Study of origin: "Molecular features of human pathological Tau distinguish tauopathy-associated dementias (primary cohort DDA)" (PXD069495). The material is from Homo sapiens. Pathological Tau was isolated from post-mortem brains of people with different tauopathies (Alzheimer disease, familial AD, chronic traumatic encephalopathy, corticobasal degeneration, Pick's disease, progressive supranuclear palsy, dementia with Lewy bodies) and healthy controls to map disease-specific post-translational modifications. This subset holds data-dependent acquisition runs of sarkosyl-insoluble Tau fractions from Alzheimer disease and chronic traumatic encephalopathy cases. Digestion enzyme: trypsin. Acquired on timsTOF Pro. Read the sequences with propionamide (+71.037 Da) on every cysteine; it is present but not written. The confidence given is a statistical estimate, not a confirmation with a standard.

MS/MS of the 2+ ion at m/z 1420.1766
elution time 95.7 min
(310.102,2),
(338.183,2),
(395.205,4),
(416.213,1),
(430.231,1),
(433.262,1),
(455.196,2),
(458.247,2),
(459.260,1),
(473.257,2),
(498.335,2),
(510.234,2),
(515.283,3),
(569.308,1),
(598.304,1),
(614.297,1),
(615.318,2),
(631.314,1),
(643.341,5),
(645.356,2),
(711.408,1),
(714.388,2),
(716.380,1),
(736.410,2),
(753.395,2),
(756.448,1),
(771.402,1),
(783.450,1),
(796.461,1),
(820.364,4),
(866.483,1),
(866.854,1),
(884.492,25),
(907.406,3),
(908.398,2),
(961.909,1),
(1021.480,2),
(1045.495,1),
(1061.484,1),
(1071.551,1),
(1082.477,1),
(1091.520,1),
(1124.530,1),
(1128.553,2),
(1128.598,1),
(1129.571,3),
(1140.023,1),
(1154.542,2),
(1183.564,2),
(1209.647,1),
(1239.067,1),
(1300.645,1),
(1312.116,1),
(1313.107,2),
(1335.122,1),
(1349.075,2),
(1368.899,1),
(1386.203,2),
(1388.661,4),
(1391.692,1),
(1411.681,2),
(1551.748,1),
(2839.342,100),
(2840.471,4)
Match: AVSTGVQAGIPM[+15.9949]PCFTTALSFYDGYR
Estimated confidence: firm
Monoisotopic mass: 2838.3357 Da | Explained intensity: 69% | Cleavages seen: 13 of 25 | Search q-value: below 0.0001 | Protein: 6-phosphogluconate dehydrogenase, decarboxylating (PGD, P52209) | Position in protein: 409-434 | Taxon: Homo sapiens | Precursor neutral mass: 2838.339 Da | Order not fixed by the main ion series: A1-V2, S3-G5, P11-T17, A18-L19, F21-Y22, Y25-R26
Identified fragments: y2 = 338.183, y3 = 395.205, b5 = 416.213, y4 = 510.234, b6 = 515.283, b7 = 643.341, b8 = 714.388, b9-H2O = 753.395, b9 = 771.402, y6 = 820.364, b10-H2O = 866.483, b10 = 884.492, y7 = 907.406, y9 = 1091.520, y20-NH3 2+ = 1154.542, y24 2+ = 1335.122, precursor-NH3 2+ = 1411.681, precursor = 2839.342